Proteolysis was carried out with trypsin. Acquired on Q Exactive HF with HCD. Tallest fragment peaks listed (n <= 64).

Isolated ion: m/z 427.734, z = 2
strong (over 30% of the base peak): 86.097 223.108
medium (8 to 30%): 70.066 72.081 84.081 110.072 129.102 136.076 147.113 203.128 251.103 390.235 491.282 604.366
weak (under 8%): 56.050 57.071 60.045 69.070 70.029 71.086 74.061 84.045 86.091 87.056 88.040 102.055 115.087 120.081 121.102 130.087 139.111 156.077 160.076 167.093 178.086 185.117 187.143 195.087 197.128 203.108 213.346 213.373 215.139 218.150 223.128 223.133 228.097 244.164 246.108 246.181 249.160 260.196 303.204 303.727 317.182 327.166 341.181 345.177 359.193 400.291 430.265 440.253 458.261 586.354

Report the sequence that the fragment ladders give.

Precursor (2+) at m/z 427.734: neutral mass 853.453 Da.

Reading from the C-terminal end, the y series starts at water plus a proton (19.018):
y1 147.113: +128.095 = K
y2 246.181: +99.068 = V
y3 303.204: +57.023 = G
y4 390.235: +87.031 = S
y5 491.282: +101.047 = T
y6 604.366: +113.084 = L/I
Difference between MH+ and the last y ion: 250.09 = a mass that would fit C + F, or S + Y

That gives <gap 250.09>LTSGVK; these steps do not settle the rest. L is written for L/I.

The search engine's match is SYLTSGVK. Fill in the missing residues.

SY accounts for the 250.09 gap (calc. 250.095).
Total: 853.455 Da calculated, 853.453 Da from the precursor.

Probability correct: 99%
Ion assignments: y1 at 147.113 | y2 at 246.181 | y3 at 303.204 | y4 at 390.235 | y5 at 491.282 | y6 at 604.366 | b2 at 251.103 | y1-H2O at 129.102 | y1-NH3 at 130.087 | y6-H2O at 586.354 | a1 at 60.045 | a2 at 223.108 | internal LT-CO at 187.143 | internal LT-H2O at 197.128 | internal LT at 215.139 | internal TSG-H2O at 228.097 | internal TSG at 246.108 | internal TSGV at 345.177 | internal LTSG at 359.193 | imm V at 72.081 | imm T at 74.061 | imm K-NH3 at 84.081 | imm L/I at 86.097 | imm Y at 136.076